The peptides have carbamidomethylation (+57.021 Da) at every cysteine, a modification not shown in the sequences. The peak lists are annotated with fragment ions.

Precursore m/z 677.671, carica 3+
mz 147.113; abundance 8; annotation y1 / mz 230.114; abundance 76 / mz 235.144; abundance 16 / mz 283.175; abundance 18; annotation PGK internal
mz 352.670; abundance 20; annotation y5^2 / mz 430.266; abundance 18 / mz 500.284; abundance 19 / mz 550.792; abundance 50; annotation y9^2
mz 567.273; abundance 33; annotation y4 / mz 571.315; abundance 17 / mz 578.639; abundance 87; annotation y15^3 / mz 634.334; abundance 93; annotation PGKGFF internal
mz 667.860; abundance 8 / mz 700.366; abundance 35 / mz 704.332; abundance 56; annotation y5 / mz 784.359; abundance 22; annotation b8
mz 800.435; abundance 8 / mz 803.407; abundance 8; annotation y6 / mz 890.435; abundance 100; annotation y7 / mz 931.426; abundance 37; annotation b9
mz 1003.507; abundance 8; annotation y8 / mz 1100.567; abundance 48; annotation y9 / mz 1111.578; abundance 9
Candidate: (pyro)-QADPGKGFFPLSVHYQEK [good]
Mods: cyclisation to pyroglutamate on the N-terminus | Chemical formula: C95H135N23O27 | Theoretical neutral mass: 2029.9898 Da | Bonds covered: 9 of 17 | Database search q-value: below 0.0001 | Measured neutral mass: 2029.991 Da

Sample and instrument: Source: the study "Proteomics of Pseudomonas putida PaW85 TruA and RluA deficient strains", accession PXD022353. Source species: Pseudomonas putida KT2440. Sample conditions: strain: PaW85 (KT2440 isogenic); material: whole cells; genotype: wild type; medium: M9 glucose + casamino acids; time: mid-log phase. Proteolysis: trypsin. Analysis was carried out on LTQ Orbitrap XL.